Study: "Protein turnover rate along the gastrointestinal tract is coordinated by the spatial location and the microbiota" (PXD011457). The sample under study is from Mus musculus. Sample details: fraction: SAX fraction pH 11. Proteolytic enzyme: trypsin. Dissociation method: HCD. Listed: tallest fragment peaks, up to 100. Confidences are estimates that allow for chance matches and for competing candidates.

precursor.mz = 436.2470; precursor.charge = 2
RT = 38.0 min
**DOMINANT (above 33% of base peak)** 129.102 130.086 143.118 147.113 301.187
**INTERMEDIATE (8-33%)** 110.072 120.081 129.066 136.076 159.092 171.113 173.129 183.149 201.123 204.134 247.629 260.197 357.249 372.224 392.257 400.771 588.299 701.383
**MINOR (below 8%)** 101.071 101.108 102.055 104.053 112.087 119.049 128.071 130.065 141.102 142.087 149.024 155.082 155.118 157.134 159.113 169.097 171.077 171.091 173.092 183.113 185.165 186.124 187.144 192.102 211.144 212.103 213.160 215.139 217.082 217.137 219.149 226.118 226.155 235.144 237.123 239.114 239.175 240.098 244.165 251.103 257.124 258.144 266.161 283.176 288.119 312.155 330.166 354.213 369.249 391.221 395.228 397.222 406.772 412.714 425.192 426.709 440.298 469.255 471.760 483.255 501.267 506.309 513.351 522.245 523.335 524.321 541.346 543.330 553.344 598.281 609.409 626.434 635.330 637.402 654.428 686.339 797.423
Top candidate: GILSEAPGK
Estimated confidence: 99%
Molecular formula: C38H66N10O13
Matched intensity: 58%
Cleavages seen: 7 of 8
Species: Mus musculus
Observed mass: 870.479 Da
Ions assigned: 147.113 (y1), 204.134 (y2), 301.187 (y3), 372.224 (y4), 501.267 (y5), 588.299 (y6), 701.383 (y7), 171.113 (b2), 129.102 (y1-H2O), 130.086 (y1-NH3), 186.124 (y2-H2O), 283.176 (y3-H2O), 354.213 (y4-H2O), 483.255 (y5-H2O), 143.118 (a2), 141.102 (int(AP-CO)), 155.082 (int(PG)), 169.097 (int(AP)), 173.129 (int(LS-CO)), 183.113 (int(LS-H2O)), 201.123 (int(LS)), 217.082 (int(SE)), 226.118 (int(APG)), 288.119 (int(SEA)), 312.155 (int(LSE-H2O)), 330.166 (int(LSE)), 101.108 (Imm-K), 102.055 (Imm-E)